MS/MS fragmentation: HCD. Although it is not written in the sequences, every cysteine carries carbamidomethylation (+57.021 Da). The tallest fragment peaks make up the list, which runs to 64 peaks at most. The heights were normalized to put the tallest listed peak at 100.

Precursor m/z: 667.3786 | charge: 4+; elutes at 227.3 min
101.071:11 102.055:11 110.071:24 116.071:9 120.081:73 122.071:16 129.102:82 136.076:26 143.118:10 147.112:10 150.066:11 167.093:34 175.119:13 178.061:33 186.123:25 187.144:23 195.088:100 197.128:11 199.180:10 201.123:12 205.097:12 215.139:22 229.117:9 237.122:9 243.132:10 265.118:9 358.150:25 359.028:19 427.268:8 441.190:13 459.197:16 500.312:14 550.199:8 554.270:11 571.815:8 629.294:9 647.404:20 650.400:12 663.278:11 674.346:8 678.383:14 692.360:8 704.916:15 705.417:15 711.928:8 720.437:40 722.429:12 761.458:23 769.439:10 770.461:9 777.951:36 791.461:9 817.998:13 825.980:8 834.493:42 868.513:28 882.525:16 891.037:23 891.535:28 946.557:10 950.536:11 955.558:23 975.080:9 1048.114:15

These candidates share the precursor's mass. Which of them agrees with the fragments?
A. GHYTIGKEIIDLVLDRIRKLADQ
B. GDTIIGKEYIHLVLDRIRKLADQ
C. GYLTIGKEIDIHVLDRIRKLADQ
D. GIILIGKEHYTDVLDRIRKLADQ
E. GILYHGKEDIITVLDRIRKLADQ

Option A, GHYTIGKEIIDLVLDRIRKLADQ.

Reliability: 99%
Peaks accounted for: 500.312 is y(8)^2; 720.437 is y(12)^2; 777.951 is y(13)^2; 834.493 is y(14)^2; 891.037 is y(15)^2; 955.558 is y(16)^2; 1048.114 is y(18)^2; 770.461 is y(20)^3; 195.088 is b(2); 358.150 is b(3); 459.197 is b(4); 711.928 is y(12)-17^2; 769.439 is y(13)-17^2; 825.980 is y(14)-17^2; 882.525 is y(15)-17^2; 946.557 is y(16)-18^2; 441.190 is b(4)-18; 554.270 is b(5)-18; 167.093 is a(2); 186.123 is int GK; 187.144 is int TI-28; 197.128 is int TI-18; 201.123 is int ID-28; 215.139 is int TI; 229.117 is int ID; 237.122 is int YT-28; 243.132 is int EI; 265.118 is int YT; 101.071 is imm Q; 102.055 is imm E; 110.071 is imm H; 136.076 is imm Y; 891.535 is y(15)^2 isotope